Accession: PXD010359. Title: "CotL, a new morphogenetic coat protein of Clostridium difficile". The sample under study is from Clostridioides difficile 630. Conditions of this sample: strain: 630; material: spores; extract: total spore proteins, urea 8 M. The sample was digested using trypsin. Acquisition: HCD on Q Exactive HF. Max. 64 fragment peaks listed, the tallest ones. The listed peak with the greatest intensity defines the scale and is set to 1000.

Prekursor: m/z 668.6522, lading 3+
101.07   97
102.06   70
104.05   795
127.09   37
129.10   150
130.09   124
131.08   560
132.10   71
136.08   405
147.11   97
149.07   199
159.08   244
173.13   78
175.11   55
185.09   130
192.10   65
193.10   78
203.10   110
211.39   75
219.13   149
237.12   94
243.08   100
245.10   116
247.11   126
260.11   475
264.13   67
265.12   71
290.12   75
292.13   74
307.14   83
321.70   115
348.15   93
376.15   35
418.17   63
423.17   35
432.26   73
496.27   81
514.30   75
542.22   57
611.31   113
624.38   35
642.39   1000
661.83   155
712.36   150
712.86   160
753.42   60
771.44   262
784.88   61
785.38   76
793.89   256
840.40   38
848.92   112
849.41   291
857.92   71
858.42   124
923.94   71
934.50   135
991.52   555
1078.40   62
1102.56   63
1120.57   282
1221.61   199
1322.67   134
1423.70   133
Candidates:
- SAMQYTTTEGYEPLREK, probability 0.99
PTMs: none | Monoisotopic mass: 2002.9306 Da | Precursor mass error: +2.1 ppm | Share of listed intensity explained: 85% | Cleavages seen: 13 of 16 | Organism: Clostridioides difficile | Precursor neutral mass: 2002.935 Da
Annotation: immonium Q at 101.07; immonium E at 102.06; immonium M at 104.05; y1-H2O at 129.10; y1-NH3 at 130.09; a2 at 131.08; immonium Y at 136.08; y1 at 147.11; b2 at 159.08; int. TT-CO at 175.11; int. TT-H2O at 185.09; int. TT at 203.10; int. YT-CO at 237.12; int. YT-H2O at 247.11; int. MQ at 260.11; int. QY-CO at 264.13; int. YT at 265.12; b3 at 290.12; int. QY at 292.13; y5(2+) at 321.70; b4 at 418.17; y3 at 432.26; y8(2+) at 496.27; y10(2+) at 611.31; y5-H2O at 624.38; y5 at 642.39; y11(2+) at 661.83; y12(2+) at 712.36; y12(2+) 13C at 712.86; y6-H2O at 753.42; y6 at 771.44; y13-H2O(2+) at 784.88; y13-NH3(2+) at 785.38; y13(2+) at 793.89; y14-H2O(2+) at 848.92; y14-NH3(2+) at 849.41; y14(2+) at 857.92; y14(2+) 13C at 858.42; y7 at 934.50; y8 at 991.52; y9-H2O at 1102.56; y9 at 1120.57; y10 at 1221.61; y11 at 1322.67; y12 at 1423.70